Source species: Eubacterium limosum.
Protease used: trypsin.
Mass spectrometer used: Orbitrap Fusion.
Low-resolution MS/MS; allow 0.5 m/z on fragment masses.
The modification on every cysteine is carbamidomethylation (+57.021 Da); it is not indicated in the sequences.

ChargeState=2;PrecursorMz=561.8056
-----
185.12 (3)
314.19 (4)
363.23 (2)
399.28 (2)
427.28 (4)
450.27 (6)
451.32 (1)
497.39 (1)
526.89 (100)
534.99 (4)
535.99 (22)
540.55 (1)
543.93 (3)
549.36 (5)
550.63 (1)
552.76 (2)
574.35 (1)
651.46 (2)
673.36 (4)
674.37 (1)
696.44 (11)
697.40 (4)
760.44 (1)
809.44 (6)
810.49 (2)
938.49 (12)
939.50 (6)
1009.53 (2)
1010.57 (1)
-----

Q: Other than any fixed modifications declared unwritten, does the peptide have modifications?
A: No, none to report.

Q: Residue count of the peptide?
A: Length: 10 residues.

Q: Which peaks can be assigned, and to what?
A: 363.23 (y3 +TDK), 450.27 (y4 +S), 549.36 (y5 +V), 696.44 (y6 +F), 809.44 (y7 +I), 938.49 (y8 +E), 185.12 (b2 +IA), 314.19 (b3 +E), 427.28 (b4 +I), 574.35 (b5 +F), 673.36 (b6 +V), 760.44 (b7 +S), 552.76 (precursor-H2O²⁺), 451.32 (y4+i), 674.37 (b6+i), 697.40 (y6+i), 810.49 (y7+i), 939.50 (y8+i)

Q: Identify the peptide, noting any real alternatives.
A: IAEIFVSTDK
Estimated probability: 99%
Not ruled out: none close

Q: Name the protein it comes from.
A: Vitamin B12-dependent ribonucleotide reductase (B2M23_17070, A0AAC9QWY7), residues 828 to 837; it is shared, with other genes numbering 2.